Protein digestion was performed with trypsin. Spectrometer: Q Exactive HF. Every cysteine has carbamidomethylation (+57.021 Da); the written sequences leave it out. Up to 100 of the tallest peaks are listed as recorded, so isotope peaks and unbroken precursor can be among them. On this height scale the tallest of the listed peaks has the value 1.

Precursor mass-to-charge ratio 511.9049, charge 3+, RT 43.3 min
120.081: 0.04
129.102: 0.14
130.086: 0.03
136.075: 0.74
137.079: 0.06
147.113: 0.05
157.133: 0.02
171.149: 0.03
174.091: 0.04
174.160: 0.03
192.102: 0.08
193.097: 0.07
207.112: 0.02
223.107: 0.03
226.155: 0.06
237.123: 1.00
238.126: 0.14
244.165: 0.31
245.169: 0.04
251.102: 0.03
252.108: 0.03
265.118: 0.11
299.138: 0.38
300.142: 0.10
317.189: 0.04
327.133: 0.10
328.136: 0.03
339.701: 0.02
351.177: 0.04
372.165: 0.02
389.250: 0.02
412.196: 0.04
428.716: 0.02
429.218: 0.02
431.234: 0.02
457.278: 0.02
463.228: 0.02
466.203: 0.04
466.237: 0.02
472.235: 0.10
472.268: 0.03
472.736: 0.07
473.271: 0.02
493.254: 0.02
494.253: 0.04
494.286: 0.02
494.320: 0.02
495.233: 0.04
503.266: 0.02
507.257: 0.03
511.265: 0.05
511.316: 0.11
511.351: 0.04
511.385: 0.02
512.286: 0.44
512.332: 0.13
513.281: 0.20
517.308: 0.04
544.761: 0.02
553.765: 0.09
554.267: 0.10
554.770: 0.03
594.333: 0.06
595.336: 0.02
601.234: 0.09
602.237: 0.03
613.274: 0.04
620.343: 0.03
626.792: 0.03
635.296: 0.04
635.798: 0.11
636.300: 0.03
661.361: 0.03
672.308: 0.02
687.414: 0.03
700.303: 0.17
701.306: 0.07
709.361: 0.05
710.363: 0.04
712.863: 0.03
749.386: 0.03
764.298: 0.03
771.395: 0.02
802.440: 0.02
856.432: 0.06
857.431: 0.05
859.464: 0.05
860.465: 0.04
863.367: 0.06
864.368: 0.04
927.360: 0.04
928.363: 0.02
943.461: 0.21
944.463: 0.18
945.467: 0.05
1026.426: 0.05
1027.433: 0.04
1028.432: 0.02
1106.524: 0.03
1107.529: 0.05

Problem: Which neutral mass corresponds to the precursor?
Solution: Evaluating 3 × (m/z − 1.00728) gives 1532.693 Da.

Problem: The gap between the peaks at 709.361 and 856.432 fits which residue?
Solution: For a gap of 147.071, the match is phenylalanine (F), with residue mass 147.068.

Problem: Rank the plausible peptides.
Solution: TYYYSFDHNVPK 0.99

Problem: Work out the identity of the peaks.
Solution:
mz,ion
120.081,imm(F)
129.102,y1-H2O
130.086,y1-NH3
136.075,imm(Y)
137.079,imm(Y) M+1
147.113,y1
223.107,internal YS-CO
226.155,y2-H2O
237.123,a2
238.126,a2 M+1
244.165,y2
245.169,y2 M+1
251.102,internal YS
252.108,internal HN
265.118,b2
299.138,internal YY-CO
300.142,internal YY-CO M+1
327.133,internal YY
328.136,internal YY M+1
351.177,internal HNV
428.716,y7^2
429.218,y7^2 M+1
457.278,y4
463.228,y8-H2O^2
466.203,internal DHNV
472.235,y8^2
472.736,y8^2 M+1
544.761,y9-H2O^2
553.765,y9^2
554.267,y9^2 M+1
554.770,y9^2 M+2
594.333,y5
595.336,y5 M+1
635.296,y10^2
709.361,y6
710.363,y6 M+1
856.432,y7
857.431,y7 M+1
943.461,y8
944.463,y8 M+1
945.467,y8 M+2
1106.524,y9

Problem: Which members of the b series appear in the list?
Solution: b2.

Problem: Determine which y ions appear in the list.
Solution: y1, y2, y4, y5, y6, y7, y8, y9 and y10.

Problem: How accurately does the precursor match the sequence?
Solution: Calculated m/z: 511.9051; error: -0.5 ppm.

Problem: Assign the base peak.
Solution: m/z 237.123: a2, the first 2 residues (TY), charge 1+, minus CO.